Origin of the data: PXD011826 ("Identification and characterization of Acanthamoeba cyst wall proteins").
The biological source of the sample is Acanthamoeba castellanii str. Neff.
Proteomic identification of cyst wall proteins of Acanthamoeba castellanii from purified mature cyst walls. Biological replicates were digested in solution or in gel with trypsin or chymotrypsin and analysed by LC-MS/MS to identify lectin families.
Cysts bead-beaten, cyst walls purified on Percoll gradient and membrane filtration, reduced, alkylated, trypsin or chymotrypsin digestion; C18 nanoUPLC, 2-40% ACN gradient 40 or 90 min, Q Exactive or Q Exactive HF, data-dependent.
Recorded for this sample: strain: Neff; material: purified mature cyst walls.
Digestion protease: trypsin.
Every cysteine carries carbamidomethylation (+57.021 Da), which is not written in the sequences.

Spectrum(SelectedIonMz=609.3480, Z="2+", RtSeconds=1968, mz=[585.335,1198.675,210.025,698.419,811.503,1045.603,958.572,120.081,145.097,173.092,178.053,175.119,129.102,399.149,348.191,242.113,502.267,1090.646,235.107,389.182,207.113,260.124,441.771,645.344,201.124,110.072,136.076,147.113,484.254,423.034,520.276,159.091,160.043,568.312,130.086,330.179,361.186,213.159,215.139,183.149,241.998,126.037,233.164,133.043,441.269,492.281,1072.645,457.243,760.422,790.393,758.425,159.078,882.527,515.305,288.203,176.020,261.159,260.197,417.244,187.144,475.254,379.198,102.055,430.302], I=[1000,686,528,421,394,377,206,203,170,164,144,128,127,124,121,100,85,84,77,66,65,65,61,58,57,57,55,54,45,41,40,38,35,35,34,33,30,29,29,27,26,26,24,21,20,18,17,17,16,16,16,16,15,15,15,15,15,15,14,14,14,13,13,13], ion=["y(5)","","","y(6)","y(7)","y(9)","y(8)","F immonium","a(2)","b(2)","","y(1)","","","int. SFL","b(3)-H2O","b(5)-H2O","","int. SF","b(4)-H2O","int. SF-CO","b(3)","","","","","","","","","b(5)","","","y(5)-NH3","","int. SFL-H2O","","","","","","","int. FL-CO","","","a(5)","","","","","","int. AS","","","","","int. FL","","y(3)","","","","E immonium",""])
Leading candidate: TASFLIPALER, probability 0.99
PTMs: none | Theoretical neutral mass: 1216.6816 Da | Share of listed intensity explained: 59% | Backbone bonds with an ion: 7 of 10 | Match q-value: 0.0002 | Protein's organism: Acanthamoeba castellanii | Neutral mass: 1216.681 Da